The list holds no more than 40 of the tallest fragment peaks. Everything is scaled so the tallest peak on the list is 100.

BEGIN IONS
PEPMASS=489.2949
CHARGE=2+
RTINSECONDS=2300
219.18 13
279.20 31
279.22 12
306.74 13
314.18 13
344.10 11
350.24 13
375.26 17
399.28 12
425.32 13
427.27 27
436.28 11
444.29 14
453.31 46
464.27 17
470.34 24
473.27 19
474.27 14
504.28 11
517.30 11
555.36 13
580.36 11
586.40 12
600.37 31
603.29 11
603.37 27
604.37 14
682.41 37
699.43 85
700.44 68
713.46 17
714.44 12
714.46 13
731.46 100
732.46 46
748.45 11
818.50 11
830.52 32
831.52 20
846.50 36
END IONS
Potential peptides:
#1 FVKLPNFL: secure
Modified residues: none; Mass error: +0.7 ppm; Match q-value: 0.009; From protein: RNA polymerase-associated protein LEO1 (LEO1, Q8WVC0); Position in protein: 375-382; Taxon: Homo sapiens; Precursor neutral mass: 976.575 Da; Residues whose order the peaks leave open: L4-N6
Assigned peaks:
a_2+ 219.18
y_2+ 279.20
b_6++ 350.24
b_3+ 375.26
b_4-H2O+ 470.34
y_4-NH3+ 473.27
y_5+ 603.37
b_6-NH3+ 682.41
b_6+ 699.43
y_6+ 731.46
y_6+ isotope 732.46
a_7+ 818.50
y_7+ 830.52
y_7+ isotope 831.52
b_7+ 846.50

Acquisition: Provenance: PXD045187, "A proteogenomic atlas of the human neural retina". The sample analysed here came from Homo sapiens. Experimental condition: material: neural retina; clinical group: healthy (no visual impairment). The peptides come from proteins digested with chymotrypsin. The experiment used timsTOF Pro 2 as its mass spectrometer. Low-resolution MS/MS; allow 0.5 m/z on fragment masses.